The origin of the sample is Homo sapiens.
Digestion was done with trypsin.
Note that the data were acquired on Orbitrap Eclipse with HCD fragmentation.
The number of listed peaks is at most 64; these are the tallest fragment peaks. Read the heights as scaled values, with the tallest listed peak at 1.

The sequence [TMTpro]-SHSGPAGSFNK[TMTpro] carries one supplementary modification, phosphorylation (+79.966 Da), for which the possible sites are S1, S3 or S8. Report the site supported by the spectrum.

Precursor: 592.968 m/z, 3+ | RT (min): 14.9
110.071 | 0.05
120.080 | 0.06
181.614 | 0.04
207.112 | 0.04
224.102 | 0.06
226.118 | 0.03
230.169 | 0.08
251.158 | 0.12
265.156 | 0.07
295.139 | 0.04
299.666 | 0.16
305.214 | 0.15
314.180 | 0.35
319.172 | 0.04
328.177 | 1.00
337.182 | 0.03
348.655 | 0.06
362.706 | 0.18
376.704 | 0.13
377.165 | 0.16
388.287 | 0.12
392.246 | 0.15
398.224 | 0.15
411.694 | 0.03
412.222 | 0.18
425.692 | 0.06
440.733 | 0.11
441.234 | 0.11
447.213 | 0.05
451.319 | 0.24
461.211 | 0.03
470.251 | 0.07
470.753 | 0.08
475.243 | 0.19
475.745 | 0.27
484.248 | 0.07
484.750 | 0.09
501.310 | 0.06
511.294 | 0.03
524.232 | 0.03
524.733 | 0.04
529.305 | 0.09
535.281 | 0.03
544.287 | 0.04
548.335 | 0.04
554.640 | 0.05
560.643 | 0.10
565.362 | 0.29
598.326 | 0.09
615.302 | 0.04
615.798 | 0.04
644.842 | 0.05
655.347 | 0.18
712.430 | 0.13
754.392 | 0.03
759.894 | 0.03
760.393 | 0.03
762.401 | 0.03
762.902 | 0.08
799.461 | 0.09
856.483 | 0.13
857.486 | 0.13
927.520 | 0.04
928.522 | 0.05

The answer is S3, corresponding to [TMTpro]-SHS[Phospho]GPAGSFNK[TMTpro]. A modification at S3 accounts for b2++ at 265.156, b1 at 392.246 and b2 at 529.305, whereas one at S1 does not. Ion evidence (b4++ at 377.165, y4 at 799.461 and y5 at 856.483) fits S3, not S8.

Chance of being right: 0.99
Peak annotations: 451.319 y1 +K[TMTpro], 565.362 y2 +N, 712.430 y3 +F, 799.461 y4 +S, 856.483 y5 +G, 927.520 y6 +A, 392.246 b1 +[TMTpro]-S, 529.305 b2 +H, 265.156 b2++, 348.655 b3++ +S[Phospho], 377.165 b4++ +G, 425.692 b5++ +P, 461.211 b6++ +A, 548.335 y2-NH3, 615.798 y9-H2O++, 511.294 b2-H2O, 598.326 b3-H3PO4, 299.666 b3-H3PO4++, 655.347 b4-H3PO4, 328.177 b4-H3PO4++, 376.704 b5-H3PO4++, 412.222 b6-H3PO4++, 440.733 b7-H3PO4++, 484.248 b8-H3PO4++, 524.232 b8-H2O++, 501.310 a2, 226.118 int. GPA, 110.071 imm(H), 120.080 imm(F), 305.214 cleaved tag, 441.234 b7-H3PO4++ isotope, 524.733 b8-H2O++ isotope, 857.486 y5 isotope, 928.522 y6 isotope